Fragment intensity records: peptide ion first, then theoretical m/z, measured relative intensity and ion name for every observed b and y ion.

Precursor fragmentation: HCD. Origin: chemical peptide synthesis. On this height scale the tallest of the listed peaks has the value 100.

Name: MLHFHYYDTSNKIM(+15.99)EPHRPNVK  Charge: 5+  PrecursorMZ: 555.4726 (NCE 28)
798.055 = 27% <y19 3+> / 749.032 = 28% <y18 3+> / 739.898 = 22% <y12 2+> / 703.346 = 71% <y17 3+> /
682.877 = 19% <y11 2+> / 666.318 = 67% <b5> / 648.991 = 91% <y16 3+> / 618.830 = 60% <y10 2+> /
594.637 = 100% <y15 3+> / 562.287 = 73% <y9 2+> / 554.239 = 39% <b8 2+> / 529.259 = 53% <b4> /
496.726 = 14% <b7 2+> / 457.277 = 17% <y4> / 424.248 = 55% <y7 2+> / 415.194 = 33% <b6 2+> /
412.889 = 22% <y10 3+> / 382.191 = 30% <b3> / 333.663 = 25% <b5 2+> / 245.132 = 30% <b2> /
147.113 = 60% <y1>

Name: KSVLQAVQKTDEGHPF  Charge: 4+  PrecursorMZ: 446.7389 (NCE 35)
930.432 = 7% <y8> / 802.337 = 12% <y7> / 701.289 = 4% <y6> / 627.382 = 8% <b6> /
614.801 = 8% <y11 2+> / 586.262 = 5% <y5> / 579.283 = 8% <y10 2+> / 556.345 = 4% <b5> /
529.749 = 6% <y9 2+> / 465.719 = 7% <y8 2+> / 457.219 = 7% <y4> / 428.287 = 36% <b4> /
401.672 = 1% <y7 2+> / 400.198 = 2% <y3> / 386.524 = 1% <y10 3+> / 315.203 = 35% <b3> /
278.676 = 6% <b5 2+> / 263.139 = 100% <y2> / 216.134 = 6% <b2> / 214.647 = 1% <b4 2+> /
166.086 = 62% <y1>

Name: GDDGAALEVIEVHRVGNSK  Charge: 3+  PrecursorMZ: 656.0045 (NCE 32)
1366.744 = 9% <y12> / 1237.701 = 12% <y11> / 1138.633 = 26% <y10> / 1025.549 = 38% <y9> /
896.506 = 24% <y8> / 839.965 = 36% <y16 2+> / 811.455 = 23% <y15 2+> / 797.438 = 38% <y7> /
775.936 = 100% <y14 2+> / 740.418 = 74% <y13 2+> / 683.875 = 69% <y12 2+> / 660.379 = 16% <y6> /
619.354 = 39% <y11 2+> / 569.820 = 26% <y10 2+> / 513.278 = 22% <y9 2+> / 504.278 = 17% <y5> /
487.178 = 9% <b6> / 448.757 = 8% <y8 2+> / 416.141 = 16% <b5> / 405.209 = 12% <y4> /
399.222 = 3% <y7 2+> / 348.188 = 2% <y3> / 345.104 = 9% <b4> / 288.083 = 26% <b3> /
234.145 = 6% <y2> / 173.056 = 48% <b2> / 147.113 = 19% <y1>

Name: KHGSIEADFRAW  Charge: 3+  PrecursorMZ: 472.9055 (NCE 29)
894.410 = 19% <y7> / 838.405 = 4% <b8> / 765.368 = 84% <y6> / 723.378 = 5% <b7> /
694.331 = 92% <y5> / 652.341 = 24% <b6> / 644.807 = 2% <y11 2+> / 606.810 = 4% <b11 2+> /
579.304 = 100% <y4> / 571.291 = 4% <b10 2+> / 523.299 = 28% <b5> / 504.251 = 1% <y8 2+> /
493.241 = 1% <b9 2+> / 432.235 = 22% <y3> / 419.706 = 14% <b8 2+> / 410.215 = 11% <b4> /
383.188 = 5% <y6 2+> / 362.193 = 19% <b7 2+> / 347.669 = 5% <y5 2+> / 326.674 = 36% <b6 2+> /
323.183 = 3% <b3> / 276.134 = 6% <y2> / 266.161 = 11% <b2> / 262.153 = 9% <b5 2+> /
205.611 = 2% <b4 2+> / 205.097 = 12% <y1>

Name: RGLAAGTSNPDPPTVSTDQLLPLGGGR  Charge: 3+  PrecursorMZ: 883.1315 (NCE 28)
1737.840 = 1% <b18> / 1622.813 = 1% <b17> / 1607.875 = 6% <y16> / 1521.766 = 1% <b16> /
1510.822 = 6% <y15> / 1434.734 = 4% <b15> / 1413.770 = 2% <y14> / 1335.665 = 2% <b14> /
1312.722 = 3% <y13> / 1213.654 = 15% <y12> / 1137.565 = 3% <b12> / 1126.621 = 5% <y11> /
1046.537 = 3% <b21 2+> / 1040.512 = 82% <b11> / 1025.574 = 6% <y10> / 989.995 = 7% <b20 2+> /
967.503 = 1% <y19 2+> / 933.453 = 4% <b19 2+> / 925.485 = 2% <b10> / 910.547 = 7% <y9> /
869.424 = 1% <b18 2+> / 828.432 = 31% <b9> / 811.910 = 1% <b17 2+> / 804.441 = 100% <y16 2+> /
782.488 = 10% <y8> / 761.386 = 2% <b16 2+> / 755.915 = 3% <y15 2+> / 717.870 = 3% <b15 2+> /
714.389 = 6% <b8> / 669.404 = 28% <y7> / 668.336 = 3% <b14 2+> / 627.357 = 4% <b7> /
617.812 = 2% <b13 2+> / 569.286 = 6% <b12 2+> / 556.320 = 92% <y6> / 526.310 = 3% <b6> /
520.760 = 3% <b11 2+> / 469.288 = 4% <b5> / 463.246 = 1% <b10 2+> / 459.267 = 2% <y5> /
455.777 = 1% <y9 2+> / 414.720 = 1% <b9 2+> / 398.251 = 3% <b4> / 346.183 = 9% <y4> /
335.206 = 1% <y7 2+> / 327.214 = 1% <b3> / 314.182 = 1% <b7 2+> / 289.162 = 3% <y3> /
278.664 = 4% <y6 2+> / 232.140 = 1% <y2> / 214.130 = 1% <b2> / 175.119 = 1% <y1>

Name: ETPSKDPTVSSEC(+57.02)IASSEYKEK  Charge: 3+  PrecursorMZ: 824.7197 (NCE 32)
1517.679 = 12% <y13> / 1343.615 = 7% <y11> / 1214.572 = 26% <y10> / 1121.531 = 20% <y20 2+> /
1054.542 = 26% <y9> / 1029.488 = 7% <y18 2+> / 965.441 = 10% <y17 2+> / 941.457 = 100% <y8> /
907.927 = 33% <y16 2+> / 870.420 = 51% <y7> / 856.405 = 9% <b8> / 783.388 = 18% <y6> /
759.343 = 9% <y13 2+> / 607.790 = 9% <y10 2+> / 567.314 = 17% <y4> / 471.232 = 9% <y8 2+> /
404.250 = 12% <y3> / 231.098 = 16% <b2> / 147.113 = 17% <y1>

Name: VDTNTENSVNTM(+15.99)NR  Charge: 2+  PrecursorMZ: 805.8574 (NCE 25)
1396.612 = 7% <y12> / 1295.564 = 12% <y11> / 1181.521 = 46% <y10> / 1080.474 = 65% <y9> /
1074.470 = 8% <b10> / 960.427 = 11% <b9> / 951.431 = 100% <y8> / 861.358 = 9% <b8> /
837.388 = 61% <y7> / 774.326 = 9% <b7> / 756.323 = 11% <y13 2+> / 750.356 = 38% <y6> /
698.810 = 34% <y12 2+> / 660.284 = 16% <b6> / 651.288 = 91% <y5> / 648.286 = 11% <y11 2+> /
537.245 = 35% <y4> / 531.241 = 20% <b5> / 436.197 = 20% <y3> / 430.193 = 15% <b4> /
316.150 = 11% <b3> / 289.162 = 16% <y2> / 215.103 = 14% <b2> / 175.119 = 7% <y1>